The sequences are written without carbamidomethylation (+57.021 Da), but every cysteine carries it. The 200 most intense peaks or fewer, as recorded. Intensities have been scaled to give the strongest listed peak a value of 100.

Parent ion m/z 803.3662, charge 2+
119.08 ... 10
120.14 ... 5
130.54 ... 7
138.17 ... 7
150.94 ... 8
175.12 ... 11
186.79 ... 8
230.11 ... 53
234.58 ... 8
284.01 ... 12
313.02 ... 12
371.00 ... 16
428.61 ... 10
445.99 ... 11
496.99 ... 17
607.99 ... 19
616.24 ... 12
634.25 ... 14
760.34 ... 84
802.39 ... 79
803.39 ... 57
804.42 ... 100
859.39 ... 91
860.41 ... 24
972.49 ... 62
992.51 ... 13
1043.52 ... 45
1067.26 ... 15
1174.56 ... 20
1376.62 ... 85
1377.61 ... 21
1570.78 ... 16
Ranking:
- TQSDMAIVNNENNR, confident
Modified residues: none | Formula: C62H104N22O26S | Precursor error: -2.1 ppm | Share of listed intensity explained: 52% | Protein: Coiled-coil domain-containing protein 110 (CCDC110, Q8TBZ0) | Taxon: Homo sapiens | Order not fixed by the main ion series: T1-Q2, S3-D4, N9-N13
What each peak is: 175.12 y1; 760.34 y6; 859.39 y7; 972.49 y8; 1043.52 y9; 1174.56 y10; 1376.62 y12; 230.11 b2; 634.25 b6; 616.24 b6-H2O; 1377.61 y12 isotope

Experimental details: In terms of species, the sample is from Homo sapiens. The proteins underwent trypsin digestion. Note that fragmentation was by HCD.